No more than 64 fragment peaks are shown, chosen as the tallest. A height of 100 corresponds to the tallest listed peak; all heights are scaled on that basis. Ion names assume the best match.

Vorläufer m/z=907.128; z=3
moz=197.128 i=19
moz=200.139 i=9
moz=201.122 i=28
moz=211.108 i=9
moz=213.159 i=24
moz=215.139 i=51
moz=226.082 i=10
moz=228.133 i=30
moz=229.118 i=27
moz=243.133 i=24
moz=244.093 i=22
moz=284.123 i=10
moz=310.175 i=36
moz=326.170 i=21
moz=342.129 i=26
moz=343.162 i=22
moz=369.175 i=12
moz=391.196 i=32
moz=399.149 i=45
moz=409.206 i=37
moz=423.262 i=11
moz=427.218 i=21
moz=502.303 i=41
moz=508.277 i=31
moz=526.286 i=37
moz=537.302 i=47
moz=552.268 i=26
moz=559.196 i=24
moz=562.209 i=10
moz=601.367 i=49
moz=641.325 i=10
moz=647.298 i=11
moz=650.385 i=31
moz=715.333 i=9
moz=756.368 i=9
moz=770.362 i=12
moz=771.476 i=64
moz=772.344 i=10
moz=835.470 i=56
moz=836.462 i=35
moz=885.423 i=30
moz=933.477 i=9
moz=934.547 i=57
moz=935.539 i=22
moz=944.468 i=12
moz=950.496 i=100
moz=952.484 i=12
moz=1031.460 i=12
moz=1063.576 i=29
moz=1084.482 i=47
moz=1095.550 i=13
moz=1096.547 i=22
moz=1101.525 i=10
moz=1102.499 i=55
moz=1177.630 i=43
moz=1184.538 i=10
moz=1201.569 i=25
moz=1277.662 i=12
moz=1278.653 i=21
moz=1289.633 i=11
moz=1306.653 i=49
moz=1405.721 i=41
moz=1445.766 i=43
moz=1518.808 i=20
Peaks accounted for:
310.175 y(2)+
423.262 y(3)+
537.302 y(4)+
650.385 y(5)+
835.470 y(7)+
950.496 y(8)+
1063.576 y(9)+
1177.630 y(10)+
1306.653 y(11)+
1405.721 y(12)+
1518.808 y(13)+
243.133 b(2)+
1031.460 b(9)+
1102.499 b(10)+
1201.569 b(11)+
933.477 y(8)-NH3+
1289.633 y(11)-NH3+
836.462 y(15)-NH3++
326.170 b(3)-H2O+
427.218 b(4)-H2O+
526.286 b(5)-H2O+
641.325 b(6)-H2O+
770.362 b(7)-H2O+
1084.482 b(10)-H2O+
1184.538 b(11)-NH3+
215.139 a(2)+
200.139 int. NL-CO
201.122 int. TV
211.108 int. VE-H2O
213.159 int. VI
226.082 int. EN-H2O
228.133 int. NL
229.118 int. VE
244.093 int. EN
343.162 int. VEN
391.196 int. NLY
Assignment: ELTTVDEENAVIVENLDGQINLYK (prob. 0.99)
Modifications: none; Calculated mass: 2718.3600 Da; Share of listed intensity explained: 61%; Cleavages seen: 14 of 23; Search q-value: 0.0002

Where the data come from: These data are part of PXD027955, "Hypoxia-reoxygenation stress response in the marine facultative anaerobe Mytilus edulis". Sample from Mytilus edulis. Sample details: material: digestive gland mitochondria; extract: phosphoprotein enrichment; treatment: hypoxia-reoxygenation (10 min anoxia, 15 min reoxygenation). enzyme=trypsin. Data were collected on Q Exactive.